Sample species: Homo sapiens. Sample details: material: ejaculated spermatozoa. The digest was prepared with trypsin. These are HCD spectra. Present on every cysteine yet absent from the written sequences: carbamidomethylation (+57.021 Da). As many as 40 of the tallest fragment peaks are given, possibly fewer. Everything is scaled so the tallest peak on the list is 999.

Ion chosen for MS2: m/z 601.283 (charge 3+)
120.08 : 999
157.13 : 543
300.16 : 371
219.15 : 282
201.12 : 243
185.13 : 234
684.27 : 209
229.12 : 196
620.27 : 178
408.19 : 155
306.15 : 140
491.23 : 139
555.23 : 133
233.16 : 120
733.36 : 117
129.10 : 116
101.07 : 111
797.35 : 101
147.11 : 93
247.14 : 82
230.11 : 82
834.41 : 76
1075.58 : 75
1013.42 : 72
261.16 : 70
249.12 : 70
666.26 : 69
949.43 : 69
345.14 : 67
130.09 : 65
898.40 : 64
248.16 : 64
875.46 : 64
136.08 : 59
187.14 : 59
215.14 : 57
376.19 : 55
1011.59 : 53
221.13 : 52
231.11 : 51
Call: ALDLFTQDTLEM[Oxidation]CTK (0.99)
PTMs: oxidation on M12 | Molecular formula: C76H124N18O28S2 | Explained intensity: 86% | Bond coverage: 9 of 14 | Protein: Dynein axonemal heavy chain 17 (DNAH17, Q9UFH2) | Protein's organism: Homo sapiens | Measured neutral mass: 1800.827 Da
Fragment assignments: {"120.08": "F immonium", "157.13": "a2", "300.16": "b3", "201.12": "LD-CO internal", "185.13": "b2", "684.27": "y5", "229.12": "LD internal", "620.27": "y5-CH4SO", "408.19": "y3", "491.23": "y4-CH4SO", "555.23": "y4", "233.16": "LF-CO internal", "733.36": "y6-CH4SO", "129.10": "y1-H2O", "101.07": "Q immonium", "797.35": "y6", "147.11": "y1", "230.11": "TQ internal", "834.41": "y7-CH4SO", "261.16": "LF internal", "249.12": "FT internal", "666.26": "y5-H2O", "949.43": "y8-CH4SO", "345.14": "TQD internal", "130.09": "y1-NH3", "898.40": "y7", "248.16": "y2", "187.14": "TL-CO internal", "215.14": "TL internal", "376.19": "DLF internal", "221.13": "FT-CO internal", "231.11": "FT-H2O internal"}